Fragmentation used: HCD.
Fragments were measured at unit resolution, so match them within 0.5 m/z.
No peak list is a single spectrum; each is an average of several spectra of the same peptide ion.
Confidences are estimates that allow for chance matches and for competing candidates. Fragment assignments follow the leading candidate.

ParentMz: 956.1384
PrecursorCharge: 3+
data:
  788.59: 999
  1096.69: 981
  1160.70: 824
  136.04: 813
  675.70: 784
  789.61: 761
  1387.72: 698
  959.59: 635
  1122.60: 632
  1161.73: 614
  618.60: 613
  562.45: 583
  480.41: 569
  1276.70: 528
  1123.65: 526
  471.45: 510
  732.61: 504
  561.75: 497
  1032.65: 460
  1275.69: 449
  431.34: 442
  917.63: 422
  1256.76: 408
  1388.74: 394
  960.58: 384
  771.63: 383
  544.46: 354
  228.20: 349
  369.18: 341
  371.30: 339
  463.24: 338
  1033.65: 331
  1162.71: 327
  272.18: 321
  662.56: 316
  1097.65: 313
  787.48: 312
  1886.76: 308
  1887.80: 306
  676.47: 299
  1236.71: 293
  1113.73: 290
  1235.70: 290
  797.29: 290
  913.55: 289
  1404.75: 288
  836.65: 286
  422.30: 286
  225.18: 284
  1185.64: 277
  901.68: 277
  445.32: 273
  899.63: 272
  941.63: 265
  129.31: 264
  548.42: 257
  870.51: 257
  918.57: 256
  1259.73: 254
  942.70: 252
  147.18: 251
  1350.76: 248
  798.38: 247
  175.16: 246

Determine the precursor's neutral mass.
2865.393 Da, from (m/z − 1.00728) × 3.

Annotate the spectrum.
y1 +K (147.18) | y4 +NGI (431.34) | y5 +L (544.46) | y7 +PF (788.59) | y8 +E (917.63) | y9 +D (1032.65) | y10 +E (1161.73) | y11 +N (1275.69) | y12 +E (1404.75) | b2 +SH (225.18) | b4 +TH (463.24) | b8 (787.48) | b10 +TA (959.59) | b10++ (480.41) | b11 +Y (1122.60) | b12 +L (1235.70) | b12++ (618.60) | b13++ +N (675.70) | y8-H2O (899.63) | y12-NH3 (1387.72) | b9-H2O (870.51) | b10-H2O (941.63) | imm Y (136.04) | y8 isotope (918.57) | b10 isotope (960.58) | y9 isotope (1033.65) | b11 isotope (1123.65) | y10 isotope (1162.71) | y12-NH3 isotope (1388.74)

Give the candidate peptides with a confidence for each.
SHTHPLGGTAYLNLENEDEPFLNGIK
Certainty: 0.99

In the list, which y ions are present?
y1, y4, y5, y7, y8, y9, y10, y11 and y12.

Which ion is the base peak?
Peak m/z 788.59 -> y7: the last 7 residues (PFLNGIK), charge 1+.